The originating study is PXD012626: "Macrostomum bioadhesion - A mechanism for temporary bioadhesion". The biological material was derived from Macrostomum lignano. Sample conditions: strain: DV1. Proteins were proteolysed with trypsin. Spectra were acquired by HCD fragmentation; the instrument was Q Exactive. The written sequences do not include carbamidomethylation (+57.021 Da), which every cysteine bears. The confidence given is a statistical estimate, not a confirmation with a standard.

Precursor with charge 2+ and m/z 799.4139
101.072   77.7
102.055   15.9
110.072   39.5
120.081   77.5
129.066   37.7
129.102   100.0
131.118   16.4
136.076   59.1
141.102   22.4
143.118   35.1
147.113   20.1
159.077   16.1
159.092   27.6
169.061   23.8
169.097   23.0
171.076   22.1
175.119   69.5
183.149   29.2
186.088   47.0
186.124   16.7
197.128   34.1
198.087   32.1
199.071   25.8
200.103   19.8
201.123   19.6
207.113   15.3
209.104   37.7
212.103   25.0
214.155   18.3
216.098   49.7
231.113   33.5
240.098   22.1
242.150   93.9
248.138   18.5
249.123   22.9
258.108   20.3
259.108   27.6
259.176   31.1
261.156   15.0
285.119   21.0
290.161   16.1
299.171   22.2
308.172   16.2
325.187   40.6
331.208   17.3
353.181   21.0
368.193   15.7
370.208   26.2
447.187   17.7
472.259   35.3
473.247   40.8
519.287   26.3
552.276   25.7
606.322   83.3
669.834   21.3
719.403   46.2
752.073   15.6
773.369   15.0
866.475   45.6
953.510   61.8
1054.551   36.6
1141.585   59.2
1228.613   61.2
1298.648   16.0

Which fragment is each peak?
175.119 = y1+, 331.208 = y3+, 519.287 = y5+, 606.322 = y6+, 719.403 = y7+, 866.475 = y8+, 953.510 = y9+, 1054.551 = y10+, 1141.585 = y11+, 1228.613 = y12+, 129.066 = b2+, 242.150 = b3+, 370.208 = b4+, 669.834 = y13-H2O++, 353.181 = b4-NH3+, 101.072 = a2+, 214.155 = a3+, 159.077 = internal TG, 198.087 = internal QS-H2O, 201.123 = internal LS, 216.098 = internal QS, 299.171 = internal GIQ, 120.081 = immonium F

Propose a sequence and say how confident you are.
AGIQSSTSFLSSTGVR
Estimated probability: 99%

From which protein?
VWFD domain-containing protein (A0A1I8GGF5), residues 902 to 917; it is shared, with other genes numbering 3.

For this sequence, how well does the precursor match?
Referenced to the computed m/z of 799.4127, the error is +1.6 ppm.

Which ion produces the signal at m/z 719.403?
That's y7+ at m/z 719.403, in other words the last 7 residues (LSSTGVR), charge 1+.

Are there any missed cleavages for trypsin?
No missed sites.